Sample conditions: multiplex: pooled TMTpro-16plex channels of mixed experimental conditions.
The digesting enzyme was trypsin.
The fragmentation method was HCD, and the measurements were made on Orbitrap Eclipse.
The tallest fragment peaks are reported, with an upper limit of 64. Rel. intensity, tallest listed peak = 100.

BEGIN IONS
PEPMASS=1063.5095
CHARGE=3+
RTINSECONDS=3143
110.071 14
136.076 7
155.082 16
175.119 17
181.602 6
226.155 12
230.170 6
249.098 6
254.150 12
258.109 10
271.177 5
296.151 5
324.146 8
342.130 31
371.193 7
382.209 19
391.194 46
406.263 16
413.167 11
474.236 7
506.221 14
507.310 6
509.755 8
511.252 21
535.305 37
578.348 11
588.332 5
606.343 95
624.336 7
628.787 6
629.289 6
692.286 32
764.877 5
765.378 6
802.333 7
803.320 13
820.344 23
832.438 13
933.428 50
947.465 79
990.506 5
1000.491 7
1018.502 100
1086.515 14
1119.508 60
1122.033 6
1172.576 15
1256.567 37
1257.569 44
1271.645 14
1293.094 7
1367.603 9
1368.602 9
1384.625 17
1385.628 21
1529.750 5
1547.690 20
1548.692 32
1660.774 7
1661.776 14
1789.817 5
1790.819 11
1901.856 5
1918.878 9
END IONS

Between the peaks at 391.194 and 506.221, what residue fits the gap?
Spacing 115.027 -> aspartate (D), residue mass 115.027.

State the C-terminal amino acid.
R, that is, arginine.

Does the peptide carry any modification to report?
Yes. To be listed: a TMTpro tag on the N-terminus.

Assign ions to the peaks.
175.119 is y1 +R; 391.194 is y3 +SE; 506.221 is y4 +D; 692.286 is y6 +GE; 820.344 is y7 +Q; 933.428 is y8 +L; 1119.508 is y9 +W; 1256.567 is y10 +H; 628.787 is y10²⁺; 1384.625 is y11 +Q; 1547.690 is y12 +Y; 1660.774 is y13 +L; 1789.817 is y14 +E; 406.263 is b1 +[TMTpro]-T; 535.305 is b2 +E; 606.343 is b3 +A; 832.438 is b5 +PE; 947.465 is b6 +D; 1018.502 is b7 +A; 1172.576 is b9 +PG; 1271.645 is b10 +V; 802.333 is y7-H2O; 803.320 is y7-NH3; 1367.603 is y11-NH3; 588.332 is b3-H2O; 1000.491 is b7-H2O; 507.310 is a2; 578.348 is a3; 990.506 is a7; 155.082 is int(PG); 254.150 is int(PGV); 258.109 is int(QE); 296.151 is int(HW-CO); 324.146 is int(HW); 342.130 is int(PED); 371.193 is int(QEL); 382.209 is int(PGVQ); 413.167 is int(APED); 511.252 is int(PGVQE); 624.336 is int(PGVQEL); 110.071 is Imm-H; 136.076 is Imm-Y; 629.289 is y10²⁺ M+1; 1257.569 is y10 M+1; 1368.602 is y11-NH3 M+1; 1385.628 is y11 M+1; 1548.692 is y12 M+1; 1661.776 is y13 M+1

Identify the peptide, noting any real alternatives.
[TMTpro]-TEAPEDAPGVQELYQHWLQGEDSER - 99%

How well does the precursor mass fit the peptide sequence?
By calculation the m/z is 1063.5079, which means an error of +1.5 ppm.

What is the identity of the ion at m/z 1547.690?
The ion y12 accounts for m/z 1547.690: the last 12 residues (YQHWLQGEDSER), charge 1+.

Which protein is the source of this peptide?
Cytosolic iron-sulfur assembly component 3 (Ciao3, Q7TMW6), residues 429 to 453.